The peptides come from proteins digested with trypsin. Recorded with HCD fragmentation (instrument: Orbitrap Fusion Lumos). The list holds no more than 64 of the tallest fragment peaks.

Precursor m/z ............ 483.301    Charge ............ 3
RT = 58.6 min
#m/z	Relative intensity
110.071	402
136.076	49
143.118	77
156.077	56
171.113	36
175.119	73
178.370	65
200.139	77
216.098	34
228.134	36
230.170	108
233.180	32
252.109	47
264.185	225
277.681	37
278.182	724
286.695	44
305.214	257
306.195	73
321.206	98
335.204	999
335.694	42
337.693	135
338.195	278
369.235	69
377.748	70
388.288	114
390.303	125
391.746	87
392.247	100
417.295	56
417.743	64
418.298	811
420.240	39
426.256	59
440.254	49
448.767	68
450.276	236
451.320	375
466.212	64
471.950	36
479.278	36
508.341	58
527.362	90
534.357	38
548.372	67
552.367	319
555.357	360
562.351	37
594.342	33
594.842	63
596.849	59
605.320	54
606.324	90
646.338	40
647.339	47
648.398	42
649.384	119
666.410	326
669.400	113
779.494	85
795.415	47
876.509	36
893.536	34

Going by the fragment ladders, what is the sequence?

The precursor ion at m/z 483.301 carries charge 3+, so its neutral mass is 1446.881 Da.

The y-ion series, read from the C-terminus, with a start of 19.018 (water plus a proton):
y1 451.320: +432.302 = K(+304.21)
y2 552.367: +101.047 = T
y3 666.410: +114.043 = N
y4 779.494: +113.084 = L/I
y5 893.536: +114.042 = N
Remaining mass between the last y ion and MH+: 554.35 = maybe H + L/I, after taking off the terminal +304.21; order not shown

b ions: N-terminus first, starting mass one proton (1.007):
b1 418.298: +417.291 = L/I with the terminal +304.21
b2 555.357: +137.059 = H
b3 669.400: +114.043 = N

Matched peptide: (tmtpro)-LHNLNTK(tmtpro). Calculated mass: 1446.880 Da. These steps cannot tell L from I.

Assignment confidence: 0.99
Peaks accounted for:
  335.204 b_3++
  418.298 b_1+
  278.182 b_2++
  110.071 immonium H
  451.320 y_1+
  555.357 b_2+
  666.410 y_3+
  552.367 y_2+
  305.214 tag ion
  390.303 a_1+
  649.384 y_3-NH3+
  669.400 b_3+
  527.362 a_2+
  391.746 b_4++
  779.494 y_4+
  200.139 internal NL-CO
  448.767 b_5++
  440.254 b_5-NH3++
  252.109 internal HN
  648.398 y_3-H2O+
  534.357 y_2-H2O+
  876.509 y_5-NH3+
  228.134 internal NL
  893.536 y_5+
  216.098 internal NT